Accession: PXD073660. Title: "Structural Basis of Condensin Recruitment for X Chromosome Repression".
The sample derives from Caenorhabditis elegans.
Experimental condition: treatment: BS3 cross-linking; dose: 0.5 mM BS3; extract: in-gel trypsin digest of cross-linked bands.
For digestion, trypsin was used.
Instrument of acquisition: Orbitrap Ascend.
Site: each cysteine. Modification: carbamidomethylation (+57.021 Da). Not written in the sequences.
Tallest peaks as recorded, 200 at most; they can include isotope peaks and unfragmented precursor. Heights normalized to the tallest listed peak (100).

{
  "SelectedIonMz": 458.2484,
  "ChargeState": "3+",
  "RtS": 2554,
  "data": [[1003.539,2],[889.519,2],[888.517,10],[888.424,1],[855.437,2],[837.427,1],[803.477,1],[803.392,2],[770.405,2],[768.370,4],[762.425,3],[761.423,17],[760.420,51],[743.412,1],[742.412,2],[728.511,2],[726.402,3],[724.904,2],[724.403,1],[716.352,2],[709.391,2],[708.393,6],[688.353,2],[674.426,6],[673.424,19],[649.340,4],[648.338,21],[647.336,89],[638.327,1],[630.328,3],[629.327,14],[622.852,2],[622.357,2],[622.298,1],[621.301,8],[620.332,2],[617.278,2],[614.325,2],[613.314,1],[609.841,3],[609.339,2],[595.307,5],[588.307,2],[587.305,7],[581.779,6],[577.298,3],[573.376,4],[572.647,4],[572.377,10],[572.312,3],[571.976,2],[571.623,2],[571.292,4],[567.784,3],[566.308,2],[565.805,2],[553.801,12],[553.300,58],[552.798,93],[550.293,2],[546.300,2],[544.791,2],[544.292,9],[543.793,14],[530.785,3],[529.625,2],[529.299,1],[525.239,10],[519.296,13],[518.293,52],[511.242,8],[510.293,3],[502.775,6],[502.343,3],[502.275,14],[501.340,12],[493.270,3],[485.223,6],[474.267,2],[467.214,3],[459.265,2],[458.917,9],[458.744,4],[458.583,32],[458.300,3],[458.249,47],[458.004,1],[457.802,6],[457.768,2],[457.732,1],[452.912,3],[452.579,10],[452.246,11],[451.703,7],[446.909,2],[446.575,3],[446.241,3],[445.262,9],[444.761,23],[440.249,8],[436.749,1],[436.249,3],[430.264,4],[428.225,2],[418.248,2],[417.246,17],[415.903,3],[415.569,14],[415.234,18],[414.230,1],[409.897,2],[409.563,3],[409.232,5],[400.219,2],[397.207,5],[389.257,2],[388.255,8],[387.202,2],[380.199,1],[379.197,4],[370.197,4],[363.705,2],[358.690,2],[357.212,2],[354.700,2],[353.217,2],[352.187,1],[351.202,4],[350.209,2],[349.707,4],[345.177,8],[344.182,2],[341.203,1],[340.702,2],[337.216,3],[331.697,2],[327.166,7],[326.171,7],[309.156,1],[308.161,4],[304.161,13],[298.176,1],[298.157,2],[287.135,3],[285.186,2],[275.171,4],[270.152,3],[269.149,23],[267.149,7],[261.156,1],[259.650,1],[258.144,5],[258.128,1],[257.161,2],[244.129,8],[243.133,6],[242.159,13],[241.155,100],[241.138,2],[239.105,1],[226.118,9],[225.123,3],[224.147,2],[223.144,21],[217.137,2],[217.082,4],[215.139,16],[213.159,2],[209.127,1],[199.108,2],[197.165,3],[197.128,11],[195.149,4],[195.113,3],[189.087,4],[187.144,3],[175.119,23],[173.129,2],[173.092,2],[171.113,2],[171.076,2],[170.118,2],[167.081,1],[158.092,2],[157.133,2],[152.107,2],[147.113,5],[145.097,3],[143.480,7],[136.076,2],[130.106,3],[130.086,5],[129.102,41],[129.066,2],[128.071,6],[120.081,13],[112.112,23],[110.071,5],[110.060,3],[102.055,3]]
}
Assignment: [Delta:H(2)C(2)]-ELTDKIETLER (fairly confident)
Modifications: an acetaldehyde adduct on the N-terminus
Mass error: -0.9 ppm
Explained intensity: 66%
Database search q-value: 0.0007
From protein: Mitotic chromosome and X-chromosome-associated protein mix-1 (mix-1, Q09591)
Protein positions: 986-996
Species: Caenorhabditis elegans
Observed mass: 1371.723 Da
Stretches of unproven order: none
Fragment ions:
m/z 175.12: y1
m/z 304.16: y2
m/z 417.25: y3
m/z 209.13: y3++
m/z 518.29: y4
m/z 259.65: y4++
m/z 647.34: y5
m/z 760.42: y6
m/z 888.52: y7
m/z 444.76: y7++
m/z 1003.54: y8
m/z 502.28: y8++
m/z 552.80: y9++
m/z 609.34: y10++
m/z 269.15: b2
m/z 370.20: b3
m/z 485.22: b4
m/z 613.31: b5
m/z 726.40: b6
m/z 363.71: b6++
m/z 855.44: b7
m/z 428.23: b7++
m/z 158.09: y1-NH3
m/z 287.14: y2-NH3
m/z 400.22: y3-NH3
m/z 629.33: y5-H2O
m/z 742.41: y6-H2O
m/z 436.25: y7-NH3++
m/z 493.27: y8-H2O++
m/z 543.79: y9-H2O++
m/z 352.19: b3-H2O
m/z 467.21: b4-H2O
m/z 595.31: b5-H2O
m/z 298.16: b5-H2O++
m/z 708.39: b6-H2O
m/z 354.70: b6-H2O++
m/z 837.43: b7-H2O
m/z 128.07: a1
m/z 241.16: a2
m/z 452.25: precursor-H2O+++
m/z 458.25: precursor+++
m/z 187.14: internal-LT-CO
m/z 189.09: internal-TD-CO
m/z 197.13: internal-LT-H2O
m/z 215.14: internal-LT
m/z 217.08: internal-TD
m/z 225.12: internal-IE-H2O
m/z 243.13: internal-IE
m/z 244.13: internal-DK
m/z 326.17: internal-IET-H2O
m/z 327.17: internal-TDK-H2O
m/z 344.18: internal-IET
m/z 345.18: internal-TDK
m/z 357.21: internal-DKI
m/z 102.06: imm(E)
m/z 242.16: a2 13C
m/z 270.15: b2 13C
m/z 418.25: y3 13C
m/z 436.75: y7-NH3++ 13C
m/z 445.26: y7++ 13C
m/z 452.58: precursor-H2O+++ 13C
m/z 452.91: precursor-H2O+++ 13C2
m/z 458.58: precursor+++ 13C
m/z 458.92: precursor+++ 13C2
m/z 502.78: y8++ 13C
m/z 519.30: y4 13C
m/z 544.29: y9-H2O++ 13C
m/z 544.79: y9-H2O++ 13C2
m/z 553.30: y9++ 13C
m/z 553.80: y9++ 13C2
m/z 630.33: y5-H2O 13C
m/z 648.34: y5 13C
m/z 649.34: y5 13C2
m/z 709.39: b6-H2O 13C
m/z 743.41: y6-H2O 13C
m/z 761.42: y6 13C
m/z 762.43: y6 13C2
m/z 889.52: y7 13C